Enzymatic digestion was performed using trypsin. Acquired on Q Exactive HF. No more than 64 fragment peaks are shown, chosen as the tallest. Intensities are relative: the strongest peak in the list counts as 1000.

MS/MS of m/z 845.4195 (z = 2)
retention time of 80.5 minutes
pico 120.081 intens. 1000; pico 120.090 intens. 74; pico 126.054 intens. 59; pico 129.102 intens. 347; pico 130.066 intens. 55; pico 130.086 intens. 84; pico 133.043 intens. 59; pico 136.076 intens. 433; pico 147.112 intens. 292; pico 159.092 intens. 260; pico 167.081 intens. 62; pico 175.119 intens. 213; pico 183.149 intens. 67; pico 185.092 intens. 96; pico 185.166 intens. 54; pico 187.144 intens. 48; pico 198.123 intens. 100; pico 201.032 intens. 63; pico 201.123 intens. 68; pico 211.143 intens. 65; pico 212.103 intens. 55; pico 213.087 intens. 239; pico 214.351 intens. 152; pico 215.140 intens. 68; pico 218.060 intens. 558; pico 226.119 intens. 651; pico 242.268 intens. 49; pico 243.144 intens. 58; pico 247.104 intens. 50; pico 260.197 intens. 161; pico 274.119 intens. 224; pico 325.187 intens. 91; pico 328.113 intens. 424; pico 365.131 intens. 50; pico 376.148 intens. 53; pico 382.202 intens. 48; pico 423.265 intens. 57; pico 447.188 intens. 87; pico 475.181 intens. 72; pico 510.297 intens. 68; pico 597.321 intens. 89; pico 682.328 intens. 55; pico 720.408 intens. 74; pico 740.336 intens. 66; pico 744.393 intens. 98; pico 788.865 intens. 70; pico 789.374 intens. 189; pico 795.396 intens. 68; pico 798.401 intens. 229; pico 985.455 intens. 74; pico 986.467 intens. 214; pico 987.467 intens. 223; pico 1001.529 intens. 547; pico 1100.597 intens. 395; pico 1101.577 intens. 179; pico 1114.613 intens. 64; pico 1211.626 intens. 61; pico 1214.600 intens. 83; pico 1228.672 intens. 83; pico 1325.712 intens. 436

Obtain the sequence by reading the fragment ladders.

The precursor ion (m/z 845.4195, charge 2+) has a neutral mass of 1688.824 Da.

Reading the y ions from the C-terminus, with water plus a proton (19.018) as the start:
y1 147.112: +128.094 = K
y2 260.197: +113.085 = L/I
y3 423.265: +163.068 = Y
y4 510.297: +87.032 = S
y5 597.321: +87.024 = S
y6 744.393: +147.072 = F
y 1001.529: +257.136 = a gap that fits A + W, or E + K, or R + T (order open)
y 1100.597: +99.068 = V
y 1228.672: +128.075 = Q
y 1325.712: +97.040 = P
Delta (MH+ - last y): 364.12 = an open gap

b ladder from the N-terminus, baseline proton = 1.007:
b2 218.060: +217.053 = a gap that fits C(+57.02) + G (order open)
b3 365.131: +147.071 = F

The steps fix <217.053>FPQV<257.136>FSSYLK, where a mass stands for residues that they leave open. Mass does not tell L from I, so L stands for either.

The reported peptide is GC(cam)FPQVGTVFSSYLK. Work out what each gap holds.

217.053 = GC(cam) (calculated 217.052)
257.136 = GTV (calculated 257.138)
The peptide's calculated mass is 1688.823 Da.

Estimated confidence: very high, 99%
Annotated peaks: imm(F) = 120.081; y1-H2O = 129.102; y1-NH3 = 130.086; imm(C(cam)) = 133.043; imm(Y) = 136.076; y1 = 147.112; int PQ-CO = 198.123; int TV = 201.123; b2 = 218.060; int PQ = 226.119; y2 = 260.197; int PQV = 325.187; b3 = 365.131; y3 = 423.265; y4 = 510.297; y5 = 597.321; y6 = 744.393; y9 = 1001.529; y10 = 1100.597; y11-NH3 = 1211.626; y11 = 1228.672; y12 = 1325.712